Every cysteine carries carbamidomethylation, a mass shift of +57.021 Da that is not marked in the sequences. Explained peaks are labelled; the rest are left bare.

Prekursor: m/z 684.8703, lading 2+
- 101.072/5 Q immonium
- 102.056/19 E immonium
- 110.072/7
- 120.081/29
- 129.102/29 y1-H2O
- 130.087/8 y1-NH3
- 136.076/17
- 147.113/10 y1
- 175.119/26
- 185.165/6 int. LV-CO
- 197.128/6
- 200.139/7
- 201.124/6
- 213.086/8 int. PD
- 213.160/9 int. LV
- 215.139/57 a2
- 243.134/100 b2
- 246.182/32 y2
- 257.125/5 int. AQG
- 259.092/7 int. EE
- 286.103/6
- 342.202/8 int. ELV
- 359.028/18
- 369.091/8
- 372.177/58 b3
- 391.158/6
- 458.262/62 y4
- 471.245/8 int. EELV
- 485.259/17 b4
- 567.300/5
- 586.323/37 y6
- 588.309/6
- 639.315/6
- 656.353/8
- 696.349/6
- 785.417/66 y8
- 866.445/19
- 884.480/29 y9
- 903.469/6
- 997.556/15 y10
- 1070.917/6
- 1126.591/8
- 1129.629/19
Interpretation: LEELVAQGAPDVK (prob. 99%)
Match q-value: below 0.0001 | Protein: Uncharacterized protein (MXAN_0144, Q1DFZ6) | Measured neutral mass: 1367.726 Da

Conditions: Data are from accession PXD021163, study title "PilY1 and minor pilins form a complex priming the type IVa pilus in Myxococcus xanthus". Sample: Myxococcus xanthus DK 1622. Proteolytic enzyme: trypsin. Instrument | Q Exactive.